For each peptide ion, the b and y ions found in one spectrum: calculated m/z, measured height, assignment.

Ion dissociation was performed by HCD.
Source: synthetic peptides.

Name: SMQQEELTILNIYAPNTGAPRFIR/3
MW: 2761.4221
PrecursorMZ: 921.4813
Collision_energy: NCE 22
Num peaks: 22
175.119 42 y1
219.080 230 b2
347.138 222 b3
475.197 230 b4
564.817 387 y10²⁺
600.336 277 y11²⁺
604.240 212 b5
681.867 332 y12²⁺
733.282 161 b6
738.410 157 y13²⁺
759.462 300 y6
795.431 469 y14²⁺
846.366 120 b7
851.973 927 y15²⁺
908.515 489 y16²⁺
947.414 77 b8
959.039 999 y17²⁺
1015.581 492 y18²⁺
1080.102 649 y19²⁺
1144.624 589 y20²⁺
1208.653 512 y21²⁺
1272.682 217 y22²⁺

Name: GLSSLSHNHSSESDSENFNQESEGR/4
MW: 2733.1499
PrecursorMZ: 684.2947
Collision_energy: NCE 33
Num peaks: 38
171.113 176 b2
175.119 72 y1
224.611 17 y4²⁺
232.140 419 y2
258.145 64 b3
345.177 29 b4
353.162 43 y6²⁺
361.183 192 y3
410.183 35 y7²⁺
448.215 999 y4
458.261 16 b5
467.230 23 b9²⁺
480.211 9 b14³⁺
483.717 35 y8²⁺
510.746 43 b10²⁺
552.236 7 b16³⁺
554.263 19 b11²⁺
577.258 759 y5
618.784 122 b12²⁺
639.273 28 b18³⁺
662.300 90 b13²⁺
677.288 10 b19³⁺
682.352 30 b7
705.316 531 y6
719.813 430 b14²⁺
719.974 19 b20³⁺
763.329 355 b15²⁺
819.359 661 y7
827.851 360 b16²⁺
884.872 531 b17²⁺
933.454 61 b9
958.406 95 b18²⁺
966.428 72 y8
1020.486 44 b10
1080.470 29 y9
1236.560 36 b12
1323.592 14 b13
1438.619 26 b14

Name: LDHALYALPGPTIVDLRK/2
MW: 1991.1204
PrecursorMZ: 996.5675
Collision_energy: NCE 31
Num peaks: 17
147.113 37 y1
366.177 188 b3
416.298 312 y3
437.214 360 b4
531.325 25 y4
550.298 274 b5
713.362 208 b6
784.399 365 b7
882.512 45 y16²⁺
897.483 194 b8
998.599 71 y9
1095.652 999 y10
1208.736 215 y11
1279.773 294 y12
1442.837 233 y13
1555.921 107 y14
1626.958 42 y15

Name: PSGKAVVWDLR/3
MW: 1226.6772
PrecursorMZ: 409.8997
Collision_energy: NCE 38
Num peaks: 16
175.119 251 y1
185.092 57 b2
221.126 12 b5²⁺
242.114 23 b3
270.661 23 b6²⁺
288.203 999 y2
370.208 83 b4
403.230 153 y3
441.246 92 b5
522.303 16 y9²⁺
540.314 49 b6
589.309 261 y4
639.382 10 b7
688.378 157 y5
787.446 70 y6
858.483 103 y7

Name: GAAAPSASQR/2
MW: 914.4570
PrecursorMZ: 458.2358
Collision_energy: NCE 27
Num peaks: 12
129.066 61 b2
175.119 7 y1
200.103 481 b3
271.140 153 b4
323.169 467 y6²⁺
358.688 80 y7²⁺
390.210 28 y3
461.247 23 y4
548.279 70 y5
645.331 999 y6
716.369 75 y7
787.406 35 y8

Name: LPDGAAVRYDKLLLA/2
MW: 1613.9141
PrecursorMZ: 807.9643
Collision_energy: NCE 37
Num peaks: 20
203.139 333 y2
211.144 192 b2
326.171 105 b3
383.193 63 b4
529.767 48 b10²⁺
557.402 34 y5
593.814 995 b11²⁺
650.356 999 b12²⁺
706.898 316 b13²⁺
751.422 66 y14²⁺
780.436 56 b8
991.594 46 y8
1058.526 267 b10
1161.699 86 y10
1186.621 414 b11
1289.758 142 y12
1299.706 294 b12
1404.785 211 y13
1412.790 75 b13
1501.837 59 y14

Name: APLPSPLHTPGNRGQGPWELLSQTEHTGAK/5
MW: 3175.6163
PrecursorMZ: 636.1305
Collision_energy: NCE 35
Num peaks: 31
147.113 184 y1
169.097 999 b2
218.150 42 y2
257.143 28 y5²⁺
275.171 146 y3
282.181 204 b3
372.188 48 y7²⁺
376.219 283 y4
479.733 139 y9²⁺
513.278 378 y5
536.275 93 y10²⁺
592.817 37 y11²⁺
642.321 236 y6
676.403 38 b7
743.368 499 y7
750.378 78 y13²⁺
762.408 45 b15²⁺
790.918 41 b16²⁺
798.904 73 y14²⁺
834.414 80 y23³⁺
871.427 162 y8
904.460 137 y25³⁺
932.484 56 b18²⁺
933.470 31 y26³⁺
958.459 700 y9
997.006 91 b19²⁺
1053.548 120 b20²⁺
1071.543 200 y10
1132.064 92 y21²⁺
1182.588 79 y22²⁺
1184.627 45 y11

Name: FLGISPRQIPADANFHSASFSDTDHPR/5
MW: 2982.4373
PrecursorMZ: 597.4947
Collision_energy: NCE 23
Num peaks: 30
175.119 27 y1
205.119 73 y3²⁺
261.160 999 b2
272.172 125 y2
313.156 107 y5²⁺
318.181 184 b3
370.670 45 y6²⁺
409.231 90 y3
414.186 86 y7²⁺
431.265 60 b4
450.259 30 b8²⁺
452.869 50 y12³⁺
506.801 53 b9²⁺
524.258 84 y4
563.585 256 y15³⁺
566.755 35 y10²⁺
601.928 47 y16³⁺
610.271 141 y11²⁺
625.305 85 y5
657.958 684 y18³⁺
678.800 155 y12²⁺
790.372 50 y21³⁺
809.356 56 y14²⁺
822.723 67 y22³⁺
844.874 45 y15²⁺
851.734 213 y23³⁺
902.388 92 y16²⁺
937.906 63 y17²⁺
986.433 185 y18²⁺
1012.594 48 b9